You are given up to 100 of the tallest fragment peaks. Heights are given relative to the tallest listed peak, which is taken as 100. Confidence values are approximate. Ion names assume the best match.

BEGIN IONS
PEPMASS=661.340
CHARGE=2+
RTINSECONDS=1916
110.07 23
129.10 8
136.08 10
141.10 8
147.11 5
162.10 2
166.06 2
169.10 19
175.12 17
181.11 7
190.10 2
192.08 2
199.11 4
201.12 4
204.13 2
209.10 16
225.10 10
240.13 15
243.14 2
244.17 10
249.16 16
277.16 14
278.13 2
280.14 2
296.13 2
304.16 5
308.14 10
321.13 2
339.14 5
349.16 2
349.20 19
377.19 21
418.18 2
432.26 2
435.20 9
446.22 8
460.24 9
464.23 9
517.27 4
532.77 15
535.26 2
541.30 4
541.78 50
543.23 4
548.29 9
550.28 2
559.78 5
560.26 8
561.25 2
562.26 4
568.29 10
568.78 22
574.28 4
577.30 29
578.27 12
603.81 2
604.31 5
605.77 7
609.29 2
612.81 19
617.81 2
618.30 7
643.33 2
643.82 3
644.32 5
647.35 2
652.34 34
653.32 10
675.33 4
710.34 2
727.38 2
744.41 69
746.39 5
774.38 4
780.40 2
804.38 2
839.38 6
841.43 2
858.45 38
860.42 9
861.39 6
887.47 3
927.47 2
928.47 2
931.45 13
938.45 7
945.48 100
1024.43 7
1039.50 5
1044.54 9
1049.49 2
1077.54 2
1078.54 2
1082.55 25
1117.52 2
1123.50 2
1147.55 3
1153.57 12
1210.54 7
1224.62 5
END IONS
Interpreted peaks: 175.12 y1 +R; 304.16 y2 +E; 435.20 y3 +M; 548.29 y4 +L; 647.35 y5 +V; 744.41 y6 +P; 858.45 y7 +N; 945.48 y8 +S; 1082.55 y9 +H; 541.78 y9^2+; 1153.57 y10 +A; 577.30 y10^2+; 1224.62 y11 +A; 612.81 y11^2+; 169.10 b2 +PA; 240.13 b3 +A; 377.19 b4 +H; 464.23 b5 +S; 578.27 b6 +N; 887.47 b9 +PVL; 1147.55 b11 +ME; 574.28 b11^2+; 418.18 y3-NH3; 727.38 y6-NH3; 927.47 y8-H2O; 928.47 y8-NH3; 532.77 y9-H2O^2+; 568.29 y10-H2O^2+; 568.78 y10-NH3^2+; 603.81 y11-H2O^2+; 446.22 b5-H2O; 560.26 b6-H2O; 561.25 b6-NH3; 141.10 a2; 349.20 a4; 550.28 a6; 652.34 p-H2O^2+; 181.11 int AH-CO; 209.10 int AH; 225.10 int HS; 278.13 int AHS-H2O; 280.14 int AAH; 296.13 int AHS; 110.07 Imm-H
Interpretation: PAAHSNPVLMER, near certain, 99%
Mods: none; Intensity explained: 71%; Bonds covered: 11 of 11; From protein: Mediator of RNA polymerase II transcription subunit 12-like protein (MED12L, Q86YW9); Protein's organism: Homo sapiens

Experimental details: The sample under study is from Homo sapiens. Precursor fragmentation: HCD.